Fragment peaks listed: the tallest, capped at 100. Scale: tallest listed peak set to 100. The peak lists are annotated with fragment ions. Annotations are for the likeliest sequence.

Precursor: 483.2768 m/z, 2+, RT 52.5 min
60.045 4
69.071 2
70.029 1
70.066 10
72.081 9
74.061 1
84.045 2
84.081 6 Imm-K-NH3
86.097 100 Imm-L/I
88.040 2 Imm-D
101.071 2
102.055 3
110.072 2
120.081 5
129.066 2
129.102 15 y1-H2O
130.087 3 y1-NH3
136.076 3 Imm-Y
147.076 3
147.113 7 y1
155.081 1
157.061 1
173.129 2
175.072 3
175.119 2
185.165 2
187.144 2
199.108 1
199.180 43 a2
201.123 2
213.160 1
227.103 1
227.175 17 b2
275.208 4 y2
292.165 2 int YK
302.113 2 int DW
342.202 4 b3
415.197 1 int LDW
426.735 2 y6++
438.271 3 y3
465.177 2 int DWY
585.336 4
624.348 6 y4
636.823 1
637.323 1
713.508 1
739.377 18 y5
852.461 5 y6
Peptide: ILDWYKK
Confidence in the match: 0.99
PTMs: none
Chemical formula: C48H72N10O11
Calculated mass: 964.5382 Da
Precursor error: +0.9 ppm
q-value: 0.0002
Protein match: Transaldolase (CNAG_01984, J9VV89)
Taxon: Cryptococcus neoformans
Precursor neutral mass: 964.539 Da

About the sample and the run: Origin (species): Cryptococcus neoformans VNI. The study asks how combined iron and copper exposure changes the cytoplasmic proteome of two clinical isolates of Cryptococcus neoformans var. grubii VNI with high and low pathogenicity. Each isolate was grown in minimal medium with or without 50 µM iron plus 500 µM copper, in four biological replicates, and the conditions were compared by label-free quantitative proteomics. Conditions of this sample: strain: clinical isolate 2807 (VNI); material: cytoplasmic protein extract of yeast cells; medium: minimal medium. The digest was prepared with trypsin. The spectra were recorded on Q Exactive HF.